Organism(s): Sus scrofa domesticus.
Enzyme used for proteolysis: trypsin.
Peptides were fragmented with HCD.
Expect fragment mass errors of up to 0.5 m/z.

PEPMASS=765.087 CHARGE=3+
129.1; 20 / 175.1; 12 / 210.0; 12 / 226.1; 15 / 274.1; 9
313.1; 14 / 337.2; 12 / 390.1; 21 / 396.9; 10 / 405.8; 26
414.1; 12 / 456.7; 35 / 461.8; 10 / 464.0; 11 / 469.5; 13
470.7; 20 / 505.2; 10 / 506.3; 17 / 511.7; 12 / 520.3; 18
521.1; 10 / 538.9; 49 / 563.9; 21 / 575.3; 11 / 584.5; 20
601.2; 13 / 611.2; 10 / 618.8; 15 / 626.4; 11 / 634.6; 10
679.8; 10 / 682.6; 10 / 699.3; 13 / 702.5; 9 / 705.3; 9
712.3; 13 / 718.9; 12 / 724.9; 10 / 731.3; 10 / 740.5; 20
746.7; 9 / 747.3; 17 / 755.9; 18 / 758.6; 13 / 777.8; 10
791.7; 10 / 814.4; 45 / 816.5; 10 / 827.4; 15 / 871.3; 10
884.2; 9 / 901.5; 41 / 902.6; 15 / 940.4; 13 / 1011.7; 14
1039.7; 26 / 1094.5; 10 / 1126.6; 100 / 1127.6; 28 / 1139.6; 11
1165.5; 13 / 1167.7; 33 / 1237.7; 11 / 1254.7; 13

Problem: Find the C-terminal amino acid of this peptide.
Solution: Arginine, i.e. R.

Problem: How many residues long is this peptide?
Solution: Length: 20 residues.

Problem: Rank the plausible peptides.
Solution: SKRQAQQIVQPQSPLVDSQR (99%)

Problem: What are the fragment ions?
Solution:
y1: 175.1
y3: 390.1
b7^2+: 414.1
b8^2+: 470.7
y4: 505.2
b9^2+: 520.3
y10^2+: 563.9
b10^2+: 584.5
b6 or y6-H2O: 699.3
b13^2+: 740.5
y7: 814.4
b7: 827.4
y8: 901.5
y8 isotope: 902.6
b8: 940.4
y18^2+ or b9: 1039.7
y10: 1126.6
y10 isotope: 1127.6
b10: 1167.7
y11: 1254.7

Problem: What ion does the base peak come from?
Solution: Peak m/z 1126.6 -> y10: the last 10 residues (PQSPLVDSQR), charge 1+.

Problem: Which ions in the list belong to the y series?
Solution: y1, y3, y4, y7, y8, y10 and y11.

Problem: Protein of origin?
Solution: Fibronectin (FN1, A0A8D1VDG8), residues 29 to 48; it is shared, with other genes numbering 10.

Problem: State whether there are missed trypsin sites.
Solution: 2, located after K2 and R3.